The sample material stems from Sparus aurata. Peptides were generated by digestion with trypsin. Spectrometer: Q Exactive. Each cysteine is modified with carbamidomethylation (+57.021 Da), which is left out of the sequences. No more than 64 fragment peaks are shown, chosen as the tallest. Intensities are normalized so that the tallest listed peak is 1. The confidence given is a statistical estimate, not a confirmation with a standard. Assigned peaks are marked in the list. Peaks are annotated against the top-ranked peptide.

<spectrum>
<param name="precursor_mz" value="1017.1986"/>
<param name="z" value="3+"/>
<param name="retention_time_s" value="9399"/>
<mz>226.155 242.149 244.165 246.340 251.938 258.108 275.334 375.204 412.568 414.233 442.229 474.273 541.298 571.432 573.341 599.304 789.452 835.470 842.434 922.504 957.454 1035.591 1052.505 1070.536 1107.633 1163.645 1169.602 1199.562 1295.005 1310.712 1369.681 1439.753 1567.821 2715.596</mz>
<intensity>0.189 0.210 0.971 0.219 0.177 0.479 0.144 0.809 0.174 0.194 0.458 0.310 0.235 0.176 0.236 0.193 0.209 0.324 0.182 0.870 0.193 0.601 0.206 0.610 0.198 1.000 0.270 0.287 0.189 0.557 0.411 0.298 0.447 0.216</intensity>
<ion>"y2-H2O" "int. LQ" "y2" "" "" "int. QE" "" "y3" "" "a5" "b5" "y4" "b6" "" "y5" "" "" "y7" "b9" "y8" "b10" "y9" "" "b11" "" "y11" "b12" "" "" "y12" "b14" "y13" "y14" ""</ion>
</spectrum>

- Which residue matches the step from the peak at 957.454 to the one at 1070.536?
  The spacing of 113.082 matches leucine or isoleucine (L/I), whose residue mass is 113.084.

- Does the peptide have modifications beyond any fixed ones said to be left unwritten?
  No.

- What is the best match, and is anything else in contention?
  GLVDGVTEADLVEALQEFGAISYVVVMPK, high, 99%

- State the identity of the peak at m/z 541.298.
  The signal at m/z 541.298 corresponds to b6, namely the first 6 residues (GLVDGV), charge 1+.